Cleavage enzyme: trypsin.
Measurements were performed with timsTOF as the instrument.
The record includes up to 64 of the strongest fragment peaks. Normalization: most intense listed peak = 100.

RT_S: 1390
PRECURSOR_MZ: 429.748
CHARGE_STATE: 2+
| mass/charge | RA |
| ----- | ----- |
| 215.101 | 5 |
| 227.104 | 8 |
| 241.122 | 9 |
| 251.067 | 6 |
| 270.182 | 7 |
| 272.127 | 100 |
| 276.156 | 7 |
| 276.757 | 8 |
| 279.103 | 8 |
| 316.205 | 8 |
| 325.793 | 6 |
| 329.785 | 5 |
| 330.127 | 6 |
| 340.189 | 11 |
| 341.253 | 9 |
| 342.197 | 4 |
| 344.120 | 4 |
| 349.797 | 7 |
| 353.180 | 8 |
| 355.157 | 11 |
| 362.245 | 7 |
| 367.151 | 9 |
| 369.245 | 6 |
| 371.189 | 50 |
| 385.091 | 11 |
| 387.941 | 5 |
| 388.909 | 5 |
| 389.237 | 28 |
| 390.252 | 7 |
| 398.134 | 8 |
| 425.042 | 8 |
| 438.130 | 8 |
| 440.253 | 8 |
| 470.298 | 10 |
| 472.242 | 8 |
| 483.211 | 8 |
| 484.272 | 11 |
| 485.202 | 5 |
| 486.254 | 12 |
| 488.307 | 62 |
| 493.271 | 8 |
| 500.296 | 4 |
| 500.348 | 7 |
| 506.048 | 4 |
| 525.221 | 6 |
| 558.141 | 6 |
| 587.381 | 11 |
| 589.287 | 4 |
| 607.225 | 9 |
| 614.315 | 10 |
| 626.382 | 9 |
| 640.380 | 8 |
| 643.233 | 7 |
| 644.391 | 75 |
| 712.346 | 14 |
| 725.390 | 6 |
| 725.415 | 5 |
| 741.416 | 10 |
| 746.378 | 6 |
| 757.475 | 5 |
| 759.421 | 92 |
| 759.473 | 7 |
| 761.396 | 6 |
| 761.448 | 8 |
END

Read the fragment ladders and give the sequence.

Neutral mass 857.481 Da (precursor m/z 429.748, 2+).

y ions read from the C-terminal end; the starting point is water plus a proton (19.018):
y2 276.156: +257.138 = a mass that would fit E + K, or R + T
y3 389.237: +113.081 = L/I
y4 488.307: +99.070 = V
y5 587.381: +99.074 = V
y6 644.391: +57.010 = G
y7 759.421: +115.030 = D
The gap from the last y ion to the whole peptide (MH+) is 99.07, which corresponds to V

b series read N-terminus first; origin at a proton (1.007):
b2 215.101: +214.094 = a mass that would fit D + V
b3 272.127: +57.026 = G
b4 371.189: +99.062 = V

These singly charged ions give only part of the sequence: VDGVVL<gap 257.138>. I and L are not distinguished.

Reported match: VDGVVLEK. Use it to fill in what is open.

Gap 257.138 -> EK (257.138)
Whole peptide: calculated 857.486 Da, measured 857.481.

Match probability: 99%
What each peak is: 276.156 y2, 389.237 y3, 488.307 y4, 587.381 y5, 644.391 y6, 759.421 y7, 215.101 b2, 272.127 b3, 371.189 b4, 470.298 y4-H2O, 626.382 y6-H2O, 741.416 y7-H2O, 353.180 b4-H2O, 369.245 int(GVVL)